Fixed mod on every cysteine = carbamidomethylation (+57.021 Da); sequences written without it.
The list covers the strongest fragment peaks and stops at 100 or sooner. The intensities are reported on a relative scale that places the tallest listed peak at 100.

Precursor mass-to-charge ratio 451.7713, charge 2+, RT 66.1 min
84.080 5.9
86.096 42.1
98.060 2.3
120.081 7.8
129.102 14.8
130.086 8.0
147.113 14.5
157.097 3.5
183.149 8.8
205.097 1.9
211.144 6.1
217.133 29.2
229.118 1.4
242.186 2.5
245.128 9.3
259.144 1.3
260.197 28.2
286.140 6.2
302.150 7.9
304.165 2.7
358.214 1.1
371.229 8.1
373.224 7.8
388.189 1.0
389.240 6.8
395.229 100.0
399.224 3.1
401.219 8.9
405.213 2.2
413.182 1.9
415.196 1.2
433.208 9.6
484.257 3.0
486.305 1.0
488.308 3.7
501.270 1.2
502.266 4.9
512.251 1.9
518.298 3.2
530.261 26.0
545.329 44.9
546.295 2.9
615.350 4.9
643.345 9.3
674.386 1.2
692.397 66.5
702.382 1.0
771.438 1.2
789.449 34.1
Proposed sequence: IPFGVEIK
ID confidence: 99%
Modified residues: none | Calculated monoisotopic mass: 901.5273 Da | Precursor mass error: +0.8 ppm | Matched intensity: 93% | Measured neutral mass: 901.528 Da
Peak labels: [(147.113, "y1"), (260.197, "y2"), (389.240, "y3"), (488.308, "y4"), (545.329, "y5"), (692.397, "y6"), (789.449, "y7"), (395.229, "y7(2+)"), (211.144, "b2"), (358.214, "b3"), (643.345, "b6"), (129.102, "y1-H2O"), (130.086, "y1-NH3"), (242.186, "y2-H2O"), (371.229, "y3-H2O"), (674.386, "y6-H2O"), (771.438, "y7-H2O"), (183.149, "a2"), (615.350, "a6"), (157.097, "internal GV"), (205.097, "internal FG"), (217.133, "internal PF-CO"), (229.118, "internal VE"), (245.128, "internal PF"), (286.140, "internal GVE"), (302.150, "internal PFG"), (304.165, "internal FGV"), (399.224, "internal GVEI"), (401.219, "internal PFGV"), (433.208, "internal FGVE"), (530.261, "internal PFGVE"), (84.080, "immonium K-NH3"), (86.096, "immonium L/I"), (120.081, "immonium F")]

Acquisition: The biological source of the sample is Lathyrus oleraceus. The sample: material: chloroplast membrane fraction; extract: sucrose gradient membrane fraction, in-gel tryptic digest. Digestion was done with trypsin. Spectra from Orbitrap Eclipse.